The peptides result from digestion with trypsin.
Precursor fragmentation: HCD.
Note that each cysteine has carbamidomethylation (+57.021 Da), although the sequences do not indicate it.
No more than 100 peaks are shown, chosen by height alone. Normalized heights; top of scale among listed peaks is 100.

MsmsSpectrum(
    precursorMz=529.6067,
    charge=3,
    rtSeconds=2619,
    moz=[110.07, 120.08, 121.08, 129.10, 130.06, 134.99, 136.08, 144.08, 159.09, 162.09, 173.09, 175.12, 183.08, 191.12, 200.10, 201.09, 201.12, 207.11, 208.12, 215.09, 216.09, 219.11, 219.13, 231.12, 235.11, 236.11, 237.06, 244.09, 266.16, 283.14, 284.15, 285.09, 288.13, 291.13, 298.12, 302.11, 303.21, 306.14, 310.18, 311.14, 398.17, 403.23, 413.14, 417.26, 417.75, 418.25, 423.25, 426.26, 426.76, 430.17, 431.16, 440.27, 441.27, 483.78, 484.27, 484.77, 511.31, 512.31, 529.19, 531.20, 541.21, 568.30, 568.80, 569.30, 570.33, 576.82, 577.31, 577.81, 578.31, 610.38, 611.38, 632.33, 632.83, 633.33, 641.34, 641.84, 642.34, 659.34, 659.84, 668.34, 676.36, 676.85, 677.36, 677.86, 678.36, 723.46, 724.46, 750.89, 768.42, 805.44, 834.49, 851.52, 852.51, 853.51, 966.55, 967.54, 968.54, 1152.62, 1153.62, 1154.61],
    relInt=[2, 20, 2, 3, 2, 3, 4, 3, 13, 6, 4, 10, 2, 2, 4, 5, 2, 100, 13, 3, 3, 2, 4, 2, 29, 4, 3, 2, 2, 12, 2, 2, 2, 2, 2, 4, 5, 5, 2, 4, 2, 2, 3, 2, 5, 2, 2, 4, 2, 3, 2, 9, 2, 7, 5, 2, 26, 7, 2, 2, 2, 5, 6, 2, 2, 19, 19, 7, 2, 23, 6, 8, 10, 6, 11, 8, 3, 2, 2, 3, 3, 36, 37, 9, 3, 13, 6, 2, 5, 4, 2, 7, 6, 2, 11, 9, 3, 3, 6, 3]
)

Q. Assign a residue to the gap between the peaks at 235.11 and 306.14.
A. Delta = 71.03; match: alanine (A) (residue mass 71.04).

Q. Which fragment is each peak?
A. y1 175.12, y2 303.21, y3 440.27, y4 511.31, y5 610.38, y6 723.46, y7 851.52, y7^2 426.26, y8 966.55, y8^2 483.78, y9 1152.62, y9^2 576.82, y10^2 641.34, y11^2 676.85, b2 235.11, b3 306.14, y7-17 834.49, y7-17^2 417.75, y9-17^2 568.30, y10-18^2 632.33, y10-17^2 632.83, y11-17^2 668.34, b3-18 288.13, a2 207.11, int AQ(+0.98)-28 173.09, int FA-28 191.12, int AQ(+0.98) 201.09, int FA 219.11, int DQ 244.09, int HK 266.16, int WD 302.11, int WDQ 430.17, immonium H 110.07, immonium F 120.08, immonium W 159.09, immonium F 13C 121.08, a2 13C 208.12, b2 13C 236.11, y7-17^2 13C 418.25, y3 13C 441.27, y8^2 13C 484.27, y8^2 13C2 484.77, y4 13C 512.31, y9-17^2 13C 568.80, y9-17^2 13C2 569.30, y9^2 13C 577.31, y9^2 13C2 577.81, y9^2 13C3 578.31, y5 13C 611.38, y10-17^2 13C 633.33, y10^2 13C 641.84, y10^2 13C2 642.34, y11^2 13C 677.36, y11^2 13C2 677.86, y11^2 13C3 678.36, y6 13C 724.46

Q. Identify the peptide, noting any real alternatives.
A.
- SFAQ(+0.98)WDQLVAHKR: confident